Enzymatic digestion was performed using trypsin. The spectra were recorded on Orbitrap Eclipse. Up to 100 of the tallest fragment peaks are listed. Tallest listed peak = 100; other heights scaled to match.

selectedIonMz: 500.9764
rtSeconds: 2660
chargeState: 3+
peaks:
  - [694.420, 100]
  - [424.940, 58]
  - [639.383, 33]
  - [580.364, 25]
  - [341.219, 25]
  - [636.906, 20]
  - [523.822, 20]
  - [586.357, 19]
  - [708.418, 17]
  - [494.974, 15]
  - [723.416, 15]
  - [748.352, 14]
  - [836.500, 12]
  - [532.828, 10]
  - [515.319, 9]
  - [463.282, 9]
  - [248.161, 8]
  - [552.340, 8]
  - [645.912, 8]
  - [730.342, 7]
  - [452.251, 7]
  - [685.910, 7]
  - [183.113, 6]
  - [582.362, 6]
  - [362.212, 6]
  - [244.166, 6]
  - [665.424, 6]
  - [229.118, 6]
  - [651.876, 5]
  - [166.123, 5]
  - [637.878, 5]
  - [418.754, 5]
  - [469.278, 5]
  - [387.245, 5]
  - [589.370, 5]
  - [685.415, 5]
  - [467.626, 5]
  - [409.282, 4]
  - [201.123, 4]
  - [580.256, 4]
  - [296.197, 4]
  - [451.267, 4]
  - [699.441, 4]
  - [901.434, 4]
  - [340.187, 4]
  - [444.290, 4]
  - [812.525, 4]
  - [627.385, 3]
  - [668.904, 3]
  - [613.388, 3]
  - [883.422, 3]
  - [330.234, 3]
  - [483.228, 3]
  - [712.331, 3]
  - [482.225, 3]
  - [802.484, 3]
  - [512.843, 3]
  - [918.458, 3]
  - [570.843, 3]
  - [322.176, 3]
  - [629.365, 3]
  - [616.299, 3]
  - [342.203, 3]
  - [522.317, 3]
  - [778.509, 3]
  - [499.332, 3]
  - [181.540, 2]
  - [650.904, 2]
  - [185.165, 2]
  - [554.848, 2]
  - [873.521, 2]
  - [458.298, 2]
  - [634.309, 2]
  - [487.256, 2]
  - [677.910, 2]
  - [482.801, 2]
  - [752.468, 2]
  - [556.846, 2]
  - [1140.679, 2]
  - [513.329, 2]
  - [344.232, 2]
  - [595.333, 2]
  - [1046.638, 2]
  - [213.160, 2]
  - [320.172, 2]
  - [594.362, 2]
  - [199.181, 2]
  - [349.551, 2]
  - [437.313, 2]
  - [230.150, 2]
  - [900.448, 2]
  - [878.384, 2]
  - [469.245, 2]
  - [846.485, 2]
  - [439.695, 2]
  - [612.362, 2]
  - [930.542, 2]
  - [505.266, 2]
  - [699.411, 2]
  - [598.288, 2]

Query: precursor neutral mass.
Computed: 1499.907 Da. Method: (m/z − 1.00728) × 3.

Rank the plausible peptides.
{"LLLDIPLQTPHKL": 0.90}

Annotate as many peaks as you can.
[(199.181, "a2"), (342.203, "internal-LLD"), (362.212, "y6(2+)"), (418.754, "y7(2+)"), (463.282, "y12(3+)"), (494.974, "p-18(3+)"), (523.822, "y9(2+)"), (612.362, "b11-18(2+)"), (629.365, "y11-17(2+)"), (637.878, "y11(2+)"), (665.424, "b6"), (685.415, "b12(2+)"), (685.910, "y12-17(2+)"), (694.420, "y12(2+)"), (723.416, "y6"), (778.509, "b7"), (836.500, "y7"), (1046.638, "y9")]